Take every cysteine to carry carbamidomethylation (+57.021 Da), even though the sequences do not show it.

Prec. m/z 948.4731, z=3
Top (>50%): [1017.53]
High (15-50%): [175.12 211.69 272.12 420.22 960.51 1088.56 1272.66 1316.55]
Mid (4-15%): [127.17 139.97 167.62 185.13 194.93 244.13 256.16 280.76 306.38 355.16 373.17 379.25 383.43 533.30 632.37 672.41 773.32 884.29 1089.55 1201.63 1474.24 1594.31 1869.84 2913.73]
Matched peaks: y1 +R = 175.12; y4 +SSA = 420.22; y5 +I = 533.30; y6 +V = 632.37; y9 +NDV = 960.51; y10 +G = 1017.53; y11 +A = 1088.56; y12 +L = 1201.63; b3 +DGV = 272.12; b4 +T = 373.17; b15 = 1316.55; b4-H2O = 355.16; a3 = 244.13; int(AL) = 185.13; int(AAL) = 256.16
Peptide matches:
- DGVTTADVDGADGAALAAALAGNDVVISSAR	very likely, 90%
Modified residues: none | Chemical formula: C117H195N35O47 | Species: Cupriavidus necator | Order not shown by the fragments: D1-V3, T5-A15, L16-A19, N23-V25, S28-A30

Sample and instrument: The sample under study is from Cupriavidus necator H16. The sample: strain: Re2058/pCB113 (derived from H16); material: promoter pull-down eluate from crude protein extract; medium: mineral salts medium with canola oil and urea; treatment: promoter DNA pull-down. Proteins were subjected to digestion with trypsin. Analysis was carried out on Q Exactive HF. Note that fragments of known charge are reported as if singly charged.